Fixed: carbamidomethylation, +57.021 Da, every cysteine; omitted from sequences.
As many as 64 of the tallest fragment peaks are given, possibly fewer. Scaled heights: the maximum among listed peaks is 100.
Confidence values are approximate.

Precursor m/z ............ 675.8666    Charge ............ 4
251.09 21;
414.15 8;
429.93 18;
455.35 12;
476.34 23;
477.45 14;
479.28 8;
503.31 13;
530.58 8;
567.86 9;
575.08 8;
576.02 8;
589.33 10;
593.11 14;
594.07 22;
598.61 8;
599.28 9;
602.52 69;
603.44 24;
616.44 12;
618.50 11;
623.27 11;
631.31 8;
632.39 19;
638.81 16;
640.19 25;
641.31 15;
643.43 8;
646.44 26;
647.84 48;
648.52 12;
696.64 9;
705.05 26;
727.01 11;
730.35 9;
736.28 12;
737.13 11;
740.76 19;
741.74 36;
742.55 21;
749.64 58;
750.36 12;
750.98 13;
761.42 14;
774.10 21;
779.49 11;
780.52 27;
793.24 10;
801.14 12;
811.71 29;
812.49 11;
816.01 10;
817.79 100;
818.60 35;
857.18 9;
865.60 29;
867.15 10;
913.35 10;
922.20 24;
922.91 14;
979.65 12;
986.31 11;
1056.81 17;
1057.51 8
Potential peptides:
- LHIDHNKIEFIHPQAFNGLTSLR (99%)
Modifications: none | Error: +2.8 ppm | Intensity explained: 45% | Cleavages seen: 12 of 22 | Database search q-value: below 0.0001 | Source protein: Matrix-remodeling-associated protein 5 (MXRA5, Q9NR99) | Position in protein: 132-154 | Organism: Homo sapiens | Observed mass: 2699.437 Da
Assigned peaks:
251.09 21 = b2;
414.15 8 = ?;
429.93 18 = b7(2+);
455.35 12 = ?;
476.34 23 = y4;
477.45 14 = ?;
479.28 8 = b4;
503.31 13 = ?;
530.58 8 = ?;
567.86 9 = ?;
575.08 8 = ?;
576.02 8 = ?;
589.33 10 = y5;
593.11 14 = ?;
594.07 22 = ?;
598.61 8 = ?;
599.28 9 = ?;
602.52 69 = y11(2+);
603.44 24 = ?;
616.44 12 = b5;
618.50 11 = ?;
623.27 11 = ?;
631.31 8 = ?;
632.39 19 = ?;
638.81 16 = ?;
640.19 25 = ?;
641.31 15 = ?;
643.43 8 = ?;
646.44 26 = y6;
647.84 48 = b16(3+);
648.52 12 = ?;
696.64 9 = ?;
705.05 26 = ?;
727.01 11 = ?;
730.35 9 = b6;
736.28 12 = ?;
737.13 11 = ?;
740.76 19 = ?;
741.74 36 = y19(3+);
742.55 21 = ?;
749.64 58 = b12(2+);
750.36 12 = ?;
750.98 13 = ?;
761.42 14 = ?;
774.10 21 = ?;
779.49 11 = ?;
780.52 27 = ?;
793.24 10 = ?;
801.14 12 = y14(2+);
811.71 29 = ?;
812.49 11 = ?;
816.01 10 = ?;
817.79 100 = y21(3+);
818.60 35 = ?;
857.18 9 = ?;
865.60 29 = y15(2+);
867.15 10 = ?;
913.35 10 = ?;
922.20 24 = y16(2+);
922.91 14 = ?;
979.65 12 = ?;
986.31 11 = y17(2+);
1056.81 17 = b18(2+);
1057.51 8 = ?

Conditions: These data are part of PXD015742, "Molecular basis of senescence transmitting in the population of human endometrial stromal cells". Origin (species): Homo sapiens. For digestion, trypsin was used. Mass spectrometer used: LTQ Orbitrap Velos. Fragment tolerance: 0.5 m/z.